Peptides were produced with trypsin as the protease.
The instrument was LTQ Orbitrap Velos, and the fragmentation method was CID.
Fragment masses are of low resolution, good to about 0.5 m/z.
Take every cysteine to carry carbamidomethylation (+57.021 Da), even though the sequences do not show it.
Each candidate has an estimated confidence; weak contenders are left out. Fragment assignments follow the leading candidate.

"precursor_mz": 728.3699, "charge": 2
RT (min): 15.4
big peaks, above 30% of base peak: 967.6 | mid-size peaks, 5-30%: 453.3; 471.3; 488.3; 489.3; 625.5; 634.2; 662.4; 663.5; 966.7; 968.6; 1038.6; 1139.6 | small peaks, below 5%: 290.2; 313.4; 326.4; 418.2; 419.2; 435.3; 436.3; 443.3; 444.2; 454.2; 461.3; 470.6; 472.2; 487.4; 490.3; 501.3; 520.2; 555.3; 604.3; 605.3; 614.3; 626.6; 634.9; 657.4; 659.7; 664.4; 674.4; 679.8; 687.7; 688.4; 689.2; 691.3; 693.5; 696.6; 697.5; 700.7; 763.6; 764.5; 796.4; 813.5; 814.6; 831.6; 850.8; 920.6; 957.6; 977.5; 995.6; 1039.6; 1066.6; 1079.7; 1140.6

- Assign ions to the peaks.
  625.5,y6
696.6,y7
967.6,y10
1038.6,y11
1139.6,y12
418.2,b4
489.3,b5
831.6,b9
471.3,b5-18
813.5,b9-18
461.3,a5
490.3,b5 iso1
626.6,y6 iso1
968.6,y10 iso1
1039.6,y11 iso1
1140.6,y12 iso1

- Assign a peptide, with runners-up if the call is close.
  1. STQTAPSSAPSTGQK[Label:13C(6)15N(2)], very high, 99%

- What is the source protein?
  Nuclear pore complex protein Nup214 (Nup214, Q80U93), residues 645 to 659.

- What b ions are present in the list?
  b4, b5 and b9.